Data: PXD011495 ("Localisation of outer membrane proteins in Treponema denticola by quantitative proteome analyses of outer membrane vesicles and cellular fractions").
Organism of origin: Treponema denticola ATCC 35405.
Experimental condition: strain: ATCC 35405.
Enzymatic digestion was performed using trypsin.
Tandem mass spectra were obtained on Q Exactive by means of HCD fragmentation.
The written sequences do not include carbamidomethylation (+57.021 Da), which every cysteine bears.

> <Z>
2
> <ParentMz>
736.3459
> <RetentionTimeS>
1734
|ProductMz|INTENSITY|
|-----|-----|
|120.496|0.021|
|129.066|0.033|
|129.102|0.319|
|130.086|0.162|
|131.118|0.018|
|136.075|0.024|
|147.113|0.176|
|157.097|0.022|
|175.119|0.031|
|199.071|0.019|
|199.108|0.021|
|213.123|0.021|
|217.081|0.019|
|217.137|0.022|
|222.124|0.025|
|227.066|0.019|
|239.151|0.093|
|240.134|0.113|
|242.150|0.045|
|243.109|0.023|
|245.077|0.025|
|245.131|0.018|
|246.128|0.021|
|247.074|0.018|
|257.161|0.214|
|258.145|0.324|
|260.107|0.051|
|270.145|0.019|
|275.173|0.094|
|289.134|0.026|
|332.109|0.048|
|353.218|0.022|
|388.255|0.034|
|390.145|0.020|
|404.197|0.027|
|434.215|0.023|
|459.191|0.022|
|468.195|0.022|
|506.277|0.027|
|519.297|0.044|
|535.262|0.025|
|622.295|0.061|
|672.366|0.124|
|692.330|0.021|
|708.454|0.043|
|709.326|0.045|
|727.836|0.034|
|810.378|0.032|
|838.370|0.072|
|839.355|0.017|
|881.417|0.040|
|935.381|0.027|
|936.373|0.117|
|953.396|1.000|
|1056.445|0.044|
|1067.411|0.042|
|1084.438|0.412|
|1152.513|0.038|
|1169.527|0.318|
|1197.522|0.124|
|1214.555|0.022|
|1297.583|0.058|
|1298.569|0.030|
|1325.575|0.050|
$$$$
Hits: {"RYNTSSEDMIQK": "99%"}
Calculated monoisotopic mass: 1470.6773 Da; Bonds covered: 10 of 11; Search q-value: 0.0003; Protein match: ribose-phosphate diphosphokinase (prs, Q73J53); Position in protein: 46-57; Species: Treponema denticola; Observed mass: 1470.677 Da; Order not shown by the fragments: R1-Y2
Peak labels: 129.102 -> y1-H2O | 130.086 -> y1-NH3 | 136.075 -> imm Y | 147.113 -> y1 | 199.071 -> int SE-H2O | 217.081 -> int SE | 217.137 -> int MI-CO | 227.066 -> int ED-H2O | 242.150 -> int IQ | 245.077 -> int ED | 245.131 -> int MI | 247.074 -> int DM | 257.161 -> y2-H2O | 258.145 -> y2-NH3 | 275.173 -> y2 | 332.109 -> int SED | 388.255 -> y3 | 434.215 -> b3 | 468.195 -> b8-H2O++ | 519.297 -> y4 | 535.262 -> b4 | 622.295 -> b5 | 709.326 -> b6 | 727.836 -> parent-NH3++ | 810.378 -> a7 | 838.370 -> b7 | 935.381 -> b8-H2O | 936.373 -> b8-NH3 | 953.396 -> b8 | 1056.445 -> a9 | 1067.411 -> b9-NH3 | 1084.438 -> b9 | 1152.513 -> y10 | 1169.527 -> a10 | 1197.522 -> b10 | 1297.583 -> y11-H2O | 1298.569 -> y11-NH3 | 1325.575 -> b11